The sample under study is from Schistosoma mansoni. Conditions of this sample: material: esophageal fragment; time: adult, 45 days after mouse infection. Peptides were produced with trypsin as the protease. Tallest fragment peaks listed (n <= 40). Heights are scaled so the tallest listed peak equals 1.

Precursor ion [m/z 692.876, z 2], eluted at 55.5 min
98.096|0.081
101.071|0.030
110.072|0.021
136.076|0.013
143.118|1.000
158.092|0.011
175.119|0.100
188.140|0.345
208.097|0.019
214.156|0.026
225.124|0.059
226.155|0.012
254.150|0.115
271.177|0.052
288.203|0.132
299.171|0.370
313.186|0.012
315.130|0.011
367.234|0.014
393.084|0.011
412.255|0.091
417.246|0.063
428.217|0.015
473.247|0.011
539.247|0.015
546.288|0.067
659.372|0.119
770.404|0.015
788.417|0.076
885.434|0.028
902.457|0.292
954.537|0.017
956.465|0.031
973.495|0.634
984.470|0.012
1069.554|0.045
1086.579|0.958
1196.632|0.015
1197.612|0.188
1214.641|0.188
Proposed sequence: [Carbamidomethyl]-LQLANEIEEIR
Confidence: 0.85
PTMs: carbamidomethylation on the N-terminus; Chemical formula: C59H101N17O21; Theoretical neutral mass: 1383.7358 Da; Bonds covered: 10 of 10; Observed mass: 1383.737 Da
Fragment assignments:
  101.071 immonium Q
  143.118 a1
  158.092 y1-17
  175.119 y1
  271.177 a2
  288.203 y2
  299.171 b2
  313.186 internal-QLA
  315.130 internal-ANE
  412.255 b3
  417.246 y3
  428.217 internal-LANE
  546.288 y4
  659.372 y5
  770.404 y6-18
  788.417 y6
  885.434 y7-17
  902.457 y7
  956.465 y8-17
  973.495 y8
  1069.554 y9-17
  1086.579 y9
  1196.632 y10-18
  1197.612 y10-17
  1214.641 y10